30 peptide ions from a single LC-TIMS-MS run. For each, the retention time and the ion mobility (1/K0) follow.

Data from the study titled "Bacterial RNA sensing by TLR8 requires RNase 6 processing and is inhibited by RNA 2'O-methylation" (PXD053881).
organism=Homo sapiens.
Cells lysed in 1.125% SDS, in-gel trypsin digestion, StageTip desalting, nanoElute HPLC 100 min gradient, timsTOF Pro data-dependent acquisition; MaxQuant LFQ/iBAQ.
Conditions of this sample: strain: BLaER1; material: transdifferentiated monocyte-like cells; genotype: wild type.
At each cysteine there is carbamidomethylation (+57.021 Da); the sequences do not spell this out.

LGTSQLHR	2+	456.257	8.2	0.808
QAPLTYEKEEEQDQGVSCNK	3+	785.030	24.0	0.912
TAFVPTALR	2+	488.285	45.5	0.825
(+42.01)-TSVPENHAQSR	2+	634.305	7.5	0.939
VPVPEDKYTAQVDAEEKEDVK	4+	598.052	38.7	0.911
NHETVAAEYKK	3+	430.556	4.4	0.743
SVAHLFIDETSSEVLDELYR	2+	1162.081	86.1	1.259
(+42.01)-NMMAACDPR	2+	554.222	26.6	0.871
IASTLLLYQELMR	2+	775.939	85.4	1.073
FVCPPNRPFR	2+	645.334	29.6	0.943
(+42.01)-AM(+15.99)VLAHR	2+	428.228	30.9	0.781
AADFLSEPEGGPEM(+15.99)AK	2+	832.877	44.1	1.042
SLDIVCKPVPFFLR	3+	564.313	79.0	0.829
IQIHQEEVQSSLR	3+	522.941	64.3	0.794
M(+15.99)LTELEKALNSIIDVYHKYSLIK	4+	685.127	93.0	0.926
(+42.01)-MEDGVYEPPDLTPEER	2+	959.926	74.2	1.115
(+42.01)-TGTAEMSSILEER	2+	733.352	68.2	0.999
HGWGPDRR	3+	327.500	5.6	0.665
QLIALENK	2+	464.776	32.0	0.810
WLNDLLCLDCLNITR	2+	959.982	90.3	1.153
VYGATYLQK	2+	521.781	29.1	0.853
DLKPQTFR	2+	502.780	18.1	0.848
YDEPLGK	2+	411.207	14.7	0.768
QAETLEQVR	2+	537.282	15.5	0.851
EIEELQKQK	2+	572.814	9.6	0.916
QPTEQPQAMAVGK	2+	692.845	19.8	0.958
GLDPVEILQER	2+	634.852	72.2	0.933
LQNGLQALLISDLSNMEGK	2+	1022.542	89.8	1.181
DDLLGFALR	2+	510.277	79.8	0.844
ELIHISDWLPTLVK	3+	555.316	87.0	0.832